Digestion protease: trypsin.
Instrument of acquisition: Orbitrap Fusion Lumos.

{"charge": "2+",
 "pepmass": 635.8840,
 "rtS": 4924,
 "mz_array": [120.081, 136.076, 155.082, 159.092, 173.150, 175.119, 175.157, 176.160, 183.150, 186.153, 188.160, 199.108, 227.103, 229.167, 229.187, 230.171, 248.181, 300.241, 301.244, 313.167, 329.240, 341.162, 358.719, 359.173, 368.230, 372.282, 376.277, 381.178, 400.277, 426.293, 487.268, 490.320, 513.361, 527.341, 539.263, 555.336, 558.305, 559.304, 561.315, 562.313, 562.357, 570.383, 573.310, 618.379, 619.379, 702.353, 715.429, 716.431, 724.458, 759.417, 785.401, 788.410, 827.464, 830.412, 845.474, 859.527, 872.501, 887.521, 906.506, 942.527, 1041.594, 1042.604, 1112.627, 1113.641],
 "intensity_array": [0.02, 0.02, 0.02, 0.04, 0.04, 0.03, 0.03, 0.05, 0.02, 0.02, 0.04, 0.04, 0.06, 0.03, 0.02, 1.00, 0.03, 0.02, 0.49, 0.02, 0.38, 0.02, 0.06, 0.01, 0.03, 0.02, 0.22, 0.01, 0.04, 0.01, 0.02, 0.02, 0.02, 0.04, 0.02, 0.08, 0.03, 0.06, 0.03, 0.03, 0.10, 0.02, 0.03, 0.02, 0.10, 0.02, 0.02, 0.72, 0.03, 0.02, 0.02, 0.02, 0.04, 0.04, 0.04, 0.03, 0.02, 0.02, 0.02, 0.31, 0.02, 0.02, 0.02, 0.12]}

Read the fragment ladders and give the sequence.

The precursor at m/z 635.8840 with charge 2+ has a neutral mass of 1269.753 Da.

Take water plus a proton (19.018) as the start and read the y series from the C-terminus:
y1 376.277: +357.259 = K(+229.16)
y2 562.357: +186.080 = W
y3 619.379: +57.022 = G
y4 716.431: +97.052 = P
y5 845.474: +129.043 = E
y6 942.527: +97.053 = P
From the end of the y ladder to the whole peptide (MH+): 328.23 = V with the terminal +229.16

We read the b series from the N-terminus, starting from a proton (1.007):
b1 329.240: +328.233 = V with the terminal +229.16
b2 426.293: +97.053 = P
b3 555.336: +129.043 = E

Calculated mass 1269.749 Da; matched peptide [+229.1629]-VPEPGWK[+229.1629].

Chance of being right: 0.99
Fragment ions: 155.082 (int PG), 159.092 (imm W), 199.108 (int PE-CO), 227.103 (int PE), 230.171 (cleaved tag), 301.244 (a1), 329.240 (b1), 341.162 (int PGW), 358.719 (y4++), 376.277 (y1), 381.178 (int PEPG), 426.293 (b2), 527.341 (a3), 555.336 (b3), 562.357 (y2), 619.379 (y3), 716.431 (y4), 827.464 (y5-H2O), 845.474 (y5), 942.527 (y6)